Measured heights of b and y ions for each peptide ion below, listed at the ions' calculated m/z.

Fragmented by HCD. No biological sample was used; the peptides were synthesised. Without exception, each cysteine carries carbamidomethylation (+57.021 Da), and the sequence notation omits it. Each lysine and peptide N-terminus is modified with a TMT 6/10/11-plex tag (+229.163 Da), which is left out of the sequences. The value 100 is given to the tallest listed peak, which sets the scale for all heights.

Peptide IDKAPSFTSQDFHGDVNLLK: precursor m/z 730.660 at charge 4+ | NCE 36
(343.254,6) [b1]
(376.276,47) [y1]
(408.281,4) [y5^2]
(443.792,11) [b4^2]
(458.281,11) [b2]
(489.360,40) [y2]
(535.834,6) [b6^2]
(562.835,15) [y8^2]
(602.444,15) [y3]
(609.368,11) [b7^2]
(636.369,11) [y9^2]
(645.012,9) [b13^3]
(659.892,13) [b8^2]
(664.019,9) [b14^3]
(678.688,4) [y16^3]
(702.362,55) [b15^3]
(716.487,28) [y4]
(735.384,9) [b16^3]
(767.438,9) [b10^2]
(773.399,21) [b17^3]
(811.093,6) [b18^3]
(815.555,19) [y5]
(821.453,2) [y18^3]
(824.951,100) [b11^2]
(886.576,2) [b4]
(898.485,30) [b12^2]
(930.582,13) [y6]
(987.604,36) [y7]
(1053.047,4) [y17^2]
(1124.662,4) [y8]

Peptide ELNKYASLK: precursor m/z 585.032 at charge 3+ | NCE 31
(359.213,48) [b1]
(376.276,40) [y1]
(472.297,70) [b2]
(489.360,19) [y2]
(553.834,78) [b5^2]
(576.392,58) [y3]
(584.379,100) [y6^2]
(586.340,14) [b3]
(589.353,79) [b6^2]
(632.869,47) [b7^2]
(641.400,38) [y7^2]
(647.429,54) [y4]
(689.411,35) [b8^2]
(697.942,85) [y8^2]
(810.492,36) [y5]
(1106.661,3) [b5]
(1177.698,4) [b6]
(1264.730,3) [b7]

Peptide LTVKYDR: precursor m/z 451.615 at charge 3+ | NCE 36
(175.119,100) [y1]
(290.146,3) [y2]
(343.254,13) [b1]
(405.737,3) [y4^2]
(444.302,16) [b2]
(450.818,37) [b4^2]
(453.209,4) [y3]
(455.271,4) [y5^2]
(505.795,15) [y6^2]
(532.349,9) [b5^2]
(543.370,9) [b3]
(589.863,57) [b6^2]
(810.467,2) [y4]
(909.536,2) [y5]
(1010.583,4) [y6]

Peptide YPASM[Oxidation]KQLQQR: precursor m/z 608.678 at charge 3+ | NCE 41
(175.119,45) [y1]
(303.178,8) [y2]
(393.234,100) [b1]
(431.236,8) [y3]
(490.286,4) [b2]
(515.322,14) [y6^2]
(561.323,16) [b3]
(576.828,6) [b6^2]
(640.857,8) [b7^2]
(648.355,10) [b4]
(672.379,10) [y5]
(697.399,4) [b8^2]
(716.401,8) [y10^2]
(761.429,2) [b9^2]
(1029.637,2) [y6]
(1431.794,2) [y10]

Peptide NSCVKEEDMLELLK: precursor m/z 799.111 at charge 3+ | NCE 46
(344.213,29) [b1]
(376.276,94) [y1]
(431.245,23) [b2]
(489.360,34) [y2]
(524.305,7) [b5^2]
(588.826,10) [b6^2]
(591.276,46) [b3]
(602.444,23) [y3]
(653.347,9) [b7^2]
(674.865,8) [y9^2]
(690.344,29) [b4]
(710.861,100) [b8^2]
(731.486,14) [y4]
(776.381,21) [b9^2]
(832.923,6) [b10^2]
(844.570,6) [y5]
(897.444,9) [b11^2]
(975.611,6) [y6]
(1420.714,8) [b8]

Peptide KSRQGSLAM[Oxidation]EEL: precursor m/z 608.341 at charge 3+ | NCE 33
(132.102,52) [y1]
(261.145,9) [y2]
(294.218,2) [b1^2]
(390.187,4) [y3]
(415.784,7) [b3^2]
(479.814,4) [b4^2]
(508.324,4) [b5^2]
(537.222,2) [y4]
(551.840,11) [b6^2]
(643.901,100) [b8^2]
(717.419,57) [b9^2]
(781.940,54) [b10^2]
(846.461,30) [b11^2]

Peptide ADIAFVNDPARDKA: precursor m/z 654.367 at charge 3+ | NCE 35
(301.207,2) [b1]
(416.234,11) [b2]
(443.769,100) [y6^2]
(447.313,5) [y2]
(529.318,6) [b3]
(562.340,3) [y3]
(600.355,9) [b4]
(716.891,2) [y11^2]
(747.424,8) [b5]
(757.894,2) [b12^2]
(773.433,6) [y12^2]
(830.946,2) [y13^2]
(846.492,3) [b6]
(886.531,3) [y6]
(960.535,1) [b7]
(1075.562,20) [b8]